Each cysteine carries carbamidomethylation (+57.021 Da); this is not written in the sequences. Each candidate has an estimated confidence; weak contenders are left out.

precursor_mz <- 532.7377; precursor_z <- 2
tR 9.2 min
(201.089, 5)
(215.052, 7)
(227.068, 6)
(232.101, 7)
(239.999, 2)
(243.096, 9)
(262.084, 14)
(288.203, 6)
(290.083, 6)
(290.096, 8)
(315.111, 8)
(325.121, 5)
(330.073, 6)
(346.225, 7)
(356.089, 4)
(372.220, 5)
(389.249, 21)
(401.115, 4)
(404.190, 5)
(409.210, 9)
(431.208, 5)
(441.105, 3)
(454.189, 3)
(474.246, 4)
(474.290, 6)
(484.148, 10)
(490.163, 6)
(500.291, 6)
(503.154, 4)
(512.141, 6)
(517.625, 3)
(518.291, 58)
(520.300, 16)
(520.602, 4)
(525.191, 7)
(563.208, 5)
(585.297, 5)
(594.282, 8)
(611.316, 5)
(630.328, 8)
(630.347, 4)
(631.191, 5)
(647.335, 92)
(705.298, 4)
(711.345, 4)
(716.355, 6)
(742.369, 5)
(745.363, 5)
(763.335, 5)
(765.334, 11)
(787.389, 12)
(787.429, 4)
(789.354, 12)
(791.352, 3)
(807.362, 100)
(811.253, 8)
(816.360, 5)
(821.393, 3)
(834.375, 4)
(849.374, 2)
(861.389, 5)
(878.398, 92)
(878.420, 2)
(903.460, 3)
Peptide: GEACEETLR
Match probability: 0.99
Error: +0.4 ppm
Share of listed intensity explained: 55%
Bond coverage: 6 of 8
Precursor neutral mass: 1063.461 Da
Order taken from the database: G1-E2, L8-R9
Peak annotations:
  288.203 y2+
  389.249 y3+
  518.291 y4+
  647.335 y5+
  807.362 y6+
  404.190 y6++
  878.398 y7+
  372.220 y3-NH3+
  789.354 y6-H2O+

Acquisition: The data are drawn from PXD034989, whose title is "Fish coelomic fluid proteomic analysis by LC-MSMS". Protease used: trypsin. What were the spectra measured on? timsTOF Pro.